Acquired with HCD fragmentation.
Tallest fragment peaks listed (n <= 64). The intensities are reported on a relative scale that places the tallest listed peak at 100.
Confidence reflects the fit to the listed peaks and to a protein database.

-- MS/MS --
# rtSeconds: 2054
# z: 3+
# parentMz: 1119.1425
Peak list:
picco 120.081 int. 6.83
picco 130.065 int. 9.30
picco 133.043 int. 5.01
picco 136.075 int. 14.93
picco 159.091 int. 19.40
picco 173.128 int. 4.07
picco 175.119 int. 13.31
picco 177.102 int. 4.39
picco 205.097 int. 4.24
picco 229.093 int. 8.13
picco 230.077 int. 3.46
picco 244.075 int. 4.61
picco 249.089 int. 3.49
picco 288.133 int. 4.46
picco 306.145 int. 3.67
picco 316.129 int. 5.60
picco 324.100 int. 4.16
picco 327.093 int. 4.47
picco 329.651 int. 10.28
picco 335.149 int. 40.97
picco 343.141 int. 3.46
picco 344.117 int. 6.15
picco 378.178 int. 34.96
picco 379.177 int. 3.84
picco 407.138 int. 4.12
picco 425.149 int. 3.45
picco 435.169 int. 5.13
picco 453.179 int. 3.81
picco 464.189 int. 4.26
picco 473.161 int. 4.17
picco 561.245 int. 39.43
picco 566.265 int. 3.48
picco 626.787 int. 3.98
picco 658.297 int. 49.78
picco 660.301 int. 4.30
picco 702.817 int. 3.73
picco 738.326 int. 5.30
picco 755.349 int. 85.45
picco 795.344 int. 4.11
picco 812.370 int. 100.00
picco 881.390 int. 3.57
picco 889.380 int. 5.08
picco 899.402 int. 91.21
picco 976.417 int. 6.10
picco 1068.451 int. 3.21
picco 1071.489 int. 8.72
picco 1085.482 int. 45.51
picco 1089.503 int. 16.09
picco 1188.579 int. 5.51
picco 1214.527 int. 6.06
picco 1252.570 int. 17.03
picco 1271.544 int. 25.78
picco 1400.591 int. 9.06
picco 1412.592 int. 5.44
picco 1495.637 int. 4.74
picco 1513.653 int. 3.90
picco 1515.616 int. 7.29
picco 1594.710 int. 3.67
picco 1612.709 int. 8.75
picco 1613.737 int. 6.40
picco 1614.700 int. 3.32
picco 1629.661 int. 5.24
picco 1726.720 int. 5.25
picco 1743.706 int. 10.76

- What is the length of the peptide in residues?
  Number of residues: 29.

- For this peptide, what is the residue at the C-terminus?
  Arginine [R].

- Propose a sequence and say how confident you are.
  GFTM(+15.99)IGEHSIYC(+57.02)TVNNDEGEWSGPPPEC(+57.02)R
Confidence in the match: almost certain, 99%

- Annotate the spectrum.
  y1 175.12, y2 335.15, y3 464.19, y4 561.25, y5 658.30, y5++ 329.65, y6 755.35, y6++ 378.18, y7 812.37, y8 899.40, y9 1085.48, y10 1214.53, y11 1271.54, y12 1400.59, y13 1515.62, y14 1629.66, y15 1743.71, b2 205.10, b3 306.15, b4 453.18, b5 566.27, b8 889.38, b9 976.42, b10 1089.50, b11 1252.57, b11++ 626.79, b12 1412.59, b13 1513.65, b14 1612.71, y6-NH3 738.33, y7-NH3 795.34, y8-H2O 881.39, y9-NH3 1068.45, b3-H2O 288.13, b4-H2O 435.17, b10-H2O 1071.49, b13-H2O 1495.64, b14-H2O 1594.71, a2 177.10, int NN 229.09, int ND 230.08, int TM(+15.99) 249.09, int EW 316.13, int YC(+57.02) 324.10, int NND 344.12, int YC(+57.02)T-H2O 407.14, int YC(+57.02)T 425.15, int NNDE 473.16, F immonium 120.08, C(cam) immonium 133.04, Y immonium 136.08, W immonium 159.09

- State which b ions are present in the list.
  b2, b3, b4, b5, b8, b9, b10, b11, b12, b13 and b14.

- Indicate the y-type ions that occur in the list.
  y1, y2, y3, y4, y5, y6, y7, y8, y9, y10, y11, y12, y13, y14 and y15.